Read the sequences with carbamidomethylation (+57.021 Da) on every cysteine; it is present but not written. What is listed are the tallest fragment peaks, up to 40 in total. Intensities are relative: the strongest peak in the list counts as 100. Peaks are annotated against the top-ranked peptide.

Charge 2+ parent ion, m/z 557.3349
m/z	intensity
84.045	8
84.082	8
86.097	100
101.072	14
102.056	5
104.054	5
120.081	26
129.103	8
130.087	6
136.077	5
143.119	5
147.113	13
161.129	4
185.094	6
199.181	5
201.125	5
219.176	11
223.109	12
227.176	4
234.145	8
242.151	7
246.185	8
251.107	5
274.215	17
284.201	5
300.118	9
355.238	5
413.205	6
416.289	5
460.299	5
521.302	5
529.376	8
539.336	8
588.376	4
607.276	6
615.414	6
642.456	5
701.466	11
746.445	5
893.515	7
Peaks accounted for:
* 86.097 = imm(L/I)
* 101.072 = imm(Q)
* 147.113 = y1
* 701.466 = y6
* 300.118 = b3
* 84.082 = imm(K-NH3)
* 129.103 = y1-H2O
* 84.045 = imm(Q-NH3)
* 234.145 = y2
* 242.151 = int IQ
* 413.205 = b4
* 130.087 = y1-NH3
* 185.094 = b2
* 355.238 = int IIQ
* 199.181 = int II-CO
* 201.125 = int IS
* 588.376 = y5
* 227.176 = int II
Best candidate: (fo)-VGDIIQIISK [probable]
Chemical formula: C50H88N12O16
Precursor error: +10.0 ppm
Explained intensity: 58%
Cleavages seen: 6 of 9
Protein match: Peripheral plasma membrane protein CASK (CASK, O14936)
Protein positions: 642-651
Organism: Homo sapiens
Measured neutral mass: 1112.655 Da
Order taken from the database: V1-G2, Q6-I8

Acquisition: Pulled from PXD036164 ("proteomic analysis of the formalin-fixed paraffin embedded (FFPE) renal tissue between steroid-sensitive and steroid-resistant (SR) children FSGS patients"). The sample was prepared from Homo sapiens. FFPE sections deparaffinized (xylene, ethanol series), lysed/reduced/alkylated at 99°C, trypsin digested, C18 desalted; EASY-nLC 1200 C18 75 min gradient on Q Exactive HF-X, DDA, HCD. Recorded for this sample: material: kidney biopsy, formalin-fixed paraffin-embedded; clinical group: focal segmental glomerulosclerosis (children). The proteins had been digested by trypsin. Fragmentation = HCD.